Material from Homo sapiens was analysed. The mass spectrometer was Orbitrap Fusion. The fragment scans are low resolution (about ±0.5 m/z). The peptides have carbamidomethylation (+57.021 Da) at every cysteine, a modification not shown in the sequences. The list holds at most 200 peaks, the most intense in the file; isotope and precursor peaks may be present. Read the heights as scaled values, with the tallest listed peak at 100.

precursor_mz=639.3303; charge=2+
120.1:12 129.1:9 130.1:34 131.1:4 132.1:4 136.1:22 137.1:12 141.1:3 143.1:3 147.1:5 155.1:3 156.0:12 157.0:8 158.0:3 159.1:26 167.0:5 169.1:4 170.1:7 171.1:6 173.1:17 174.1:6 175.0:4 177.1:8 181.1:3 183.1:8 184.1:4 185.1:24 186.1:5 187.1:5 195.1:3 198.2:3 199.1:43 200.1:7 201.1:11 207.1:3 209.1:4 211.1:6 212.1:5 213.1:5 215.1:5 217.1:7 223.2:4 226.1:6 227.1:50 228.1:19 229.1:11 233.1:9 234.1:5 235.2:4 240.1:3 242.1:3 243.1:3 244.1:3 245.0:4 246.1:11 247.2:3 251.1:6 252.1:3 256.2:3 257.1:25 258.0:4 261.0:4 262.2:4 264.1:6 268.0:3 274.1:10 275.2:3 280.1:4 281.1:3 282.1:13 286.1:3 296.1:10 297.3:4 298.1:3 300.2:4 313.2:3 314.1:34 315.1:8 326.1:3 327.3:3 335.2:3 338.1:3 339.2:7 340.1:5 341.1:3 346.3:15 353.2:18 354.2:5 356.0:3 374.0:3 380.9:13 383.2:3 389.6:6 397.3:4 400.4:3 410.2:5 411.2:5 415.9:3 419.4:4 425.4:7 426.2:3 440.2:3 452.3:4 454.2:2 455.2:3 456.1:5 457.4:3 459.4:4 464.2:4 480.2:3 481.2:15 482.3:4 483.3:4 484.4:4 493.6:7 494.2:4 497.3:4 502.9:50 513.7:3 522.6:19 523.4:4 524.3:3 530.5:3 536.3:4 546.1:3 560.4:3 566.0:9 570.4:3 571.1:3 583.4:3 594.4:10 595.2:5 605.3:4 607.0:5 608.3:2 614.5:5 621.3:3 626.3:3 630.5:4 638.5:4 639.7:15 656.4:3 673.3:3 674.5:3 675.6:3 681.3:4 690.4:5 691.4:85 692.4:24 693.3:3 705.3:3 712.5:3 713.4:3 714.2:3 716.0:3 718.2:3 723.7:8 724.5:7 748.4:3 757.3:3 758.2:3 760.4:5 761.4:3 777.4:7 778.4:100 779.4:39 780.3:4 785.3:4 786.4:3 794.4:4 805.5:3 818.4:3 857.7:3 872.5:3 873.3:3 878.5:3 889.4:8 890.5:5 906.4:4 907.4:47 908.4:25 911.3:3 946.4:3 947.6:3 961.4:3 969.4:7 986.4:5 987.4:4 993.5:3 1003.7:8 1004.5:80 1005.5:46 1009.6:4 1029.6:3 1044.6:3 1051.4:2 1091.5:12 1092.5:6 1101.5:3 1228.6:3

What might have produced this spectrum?
WSPESPLQAPR(+10.01) (prob. 0.99)

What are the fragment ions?
185.1: y1
246.1: a2
257.1: b2-NH3
274.1: b2
282.1: y2
346.3: y6++
353.2: y3
354.2: y3 iso1
380.9: y7-H2O++
481.2: y4
502.9: y9++
594.4: y5
595.2: y5 iso1
691.4: y6
692.4: y6 iso1
760.4: y7-H2O
778.4: y7
779.4: y7 iso1
889.4: y8-H2O
907.4: y8
1004.5: y9
1005.5: y9 iso1
1091.5: y10
1092.5: y10 iso1